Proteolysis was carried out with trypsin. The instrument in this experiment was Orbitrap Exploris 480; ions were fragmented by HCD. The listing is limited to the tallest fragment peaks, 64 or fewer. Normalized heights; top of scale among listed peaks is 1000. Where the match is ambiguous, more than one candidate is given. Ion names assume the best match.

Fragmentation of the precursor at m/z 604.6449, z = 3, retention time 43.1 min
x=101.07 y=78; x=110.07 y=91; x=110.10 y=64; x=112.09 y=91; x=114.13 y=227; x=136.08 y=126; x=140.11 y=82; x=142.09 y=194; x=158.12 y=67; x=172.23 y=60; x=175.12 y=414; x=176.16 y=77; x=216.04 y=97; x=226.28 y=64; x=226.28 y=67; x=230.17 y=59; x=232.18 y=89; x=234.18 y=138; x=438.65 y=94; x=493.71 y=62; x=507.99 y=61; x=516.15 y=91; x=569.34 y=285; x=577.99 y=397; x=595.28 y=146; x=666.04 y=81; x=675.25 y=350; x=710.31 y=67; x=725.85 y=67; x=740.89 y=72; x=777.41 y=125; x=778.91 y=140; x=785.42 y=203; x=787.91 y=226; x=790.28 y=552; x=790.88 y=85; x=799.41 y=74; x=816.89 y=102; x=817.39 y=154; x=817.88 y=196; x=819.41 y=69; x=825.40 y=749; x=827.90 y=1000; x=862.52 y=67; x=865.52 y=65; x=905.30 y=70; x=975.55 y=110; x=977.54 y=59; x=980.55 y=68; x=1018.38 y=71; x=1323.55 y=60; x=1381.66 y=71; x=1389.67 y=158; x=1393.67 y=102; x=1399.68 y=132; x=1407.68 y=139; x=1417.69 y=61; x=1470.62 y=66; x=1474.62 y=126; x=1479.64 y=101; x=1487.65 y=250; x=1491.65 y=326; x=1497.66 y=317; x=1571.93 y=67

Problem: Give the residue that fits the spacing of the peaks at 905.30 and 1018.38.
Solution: The gap equals 113.08 and corresponds to leucine or isoleucine (L/I), which has a residue mass of 113.08.

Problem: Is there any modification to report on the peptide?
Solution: Yes, as follows: a TMTpro tag on the N-terminus, a TMTpro tag on K2 and phosphorylation on Y6.

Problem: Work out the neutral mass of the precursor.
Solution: 1810.913 Da, calculated as (m/z − 1.00728) × 3.

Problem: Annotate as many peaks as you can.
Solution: y(1) +R = 175.12 | y(4) +Y[Phospho]QE = 675.25 | y(5) +D = 790.28 | y(6) +D = 905.30 | y(7) +L = 1018.38 | y(8)++ +K[TMTpro] = 725.85 | b(5)++ = 569.34 | b(8)++ +Y[Phospho]QE = 819.41 | imm(Q) = 101.07 | imm(R-NH3) = 112.09 | imm(Y) = 136.08 | imm(Y(ph)) = 216.04

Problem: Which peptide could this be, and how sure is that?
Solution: [TMTpro]-GK[TMTpro]LDDY[Phospho]QER - secure